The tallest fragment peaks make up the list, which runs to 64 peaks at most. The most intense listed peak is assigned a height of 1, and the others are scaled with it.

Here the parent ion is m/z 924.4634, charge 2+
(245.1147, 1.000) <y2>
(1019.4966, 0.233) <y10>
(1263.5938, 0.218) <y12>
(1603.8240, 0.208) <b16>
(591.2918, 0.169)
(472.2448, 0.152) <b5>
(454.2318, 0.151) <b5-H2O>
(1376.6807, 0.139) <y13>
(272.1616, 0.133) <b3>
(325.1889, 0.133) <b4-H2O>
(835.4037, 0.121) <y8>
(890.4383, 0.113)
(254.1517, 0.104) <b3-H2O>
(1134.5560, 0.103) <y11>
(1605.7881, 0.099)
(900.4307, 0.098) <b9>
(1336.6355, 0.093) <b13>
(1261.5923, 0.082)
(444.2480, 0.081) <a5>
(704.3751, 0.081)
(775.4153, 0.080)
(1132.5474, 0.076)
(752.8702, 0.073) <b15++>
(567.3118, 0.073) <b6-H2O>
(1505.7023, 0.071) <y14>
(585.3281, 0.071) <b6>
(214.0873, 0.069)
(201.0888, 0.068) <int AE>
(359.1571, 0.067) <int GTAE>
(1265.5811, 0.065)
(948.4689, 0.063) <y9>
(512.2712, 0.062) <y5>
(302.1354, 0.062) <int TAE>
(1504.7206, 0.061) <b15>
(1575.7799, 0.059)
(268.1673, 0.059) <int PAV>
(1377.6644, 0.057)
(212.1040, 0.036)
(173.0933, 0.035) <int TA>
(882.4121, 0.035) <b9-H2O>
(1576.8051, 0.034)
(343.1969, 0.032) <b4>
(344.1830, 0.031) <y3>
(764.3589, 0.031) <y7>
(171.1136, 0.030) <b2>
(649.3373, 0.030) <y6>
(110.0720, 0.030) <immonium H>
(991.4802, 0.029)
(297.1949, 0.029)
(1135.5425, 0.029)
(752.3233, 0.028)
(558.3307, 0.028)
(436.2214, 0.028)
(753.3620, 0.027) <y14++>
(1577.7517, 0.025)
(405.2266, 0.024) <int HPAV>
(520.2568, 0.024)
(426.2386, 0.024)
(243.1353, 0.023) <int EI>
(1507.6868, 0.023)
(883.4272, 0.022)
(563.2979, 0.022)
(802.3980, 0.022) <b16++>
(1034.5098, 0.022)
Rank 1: LGTAEIEDAIADHPAVPE - high, 99%
Modified residues: none
Chemical formula: C80H126N20O30
Calculated mass: 1846.8949 Da
Precursor mass error: +9.4 ppm
Matched intensity: 75%
Neutral mass: 1846.912 Da
Order taken from the database: L1-G2, P14-A15, P17-E18

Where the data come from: The sample under study is from Homo sapiens. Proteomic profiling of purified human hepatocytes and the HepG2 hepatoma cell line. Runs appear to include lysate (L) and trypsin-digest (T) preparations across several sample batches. Sample conditions: method: Q Exactive, LC-MS/MS. Note that fragmentation was by HCD.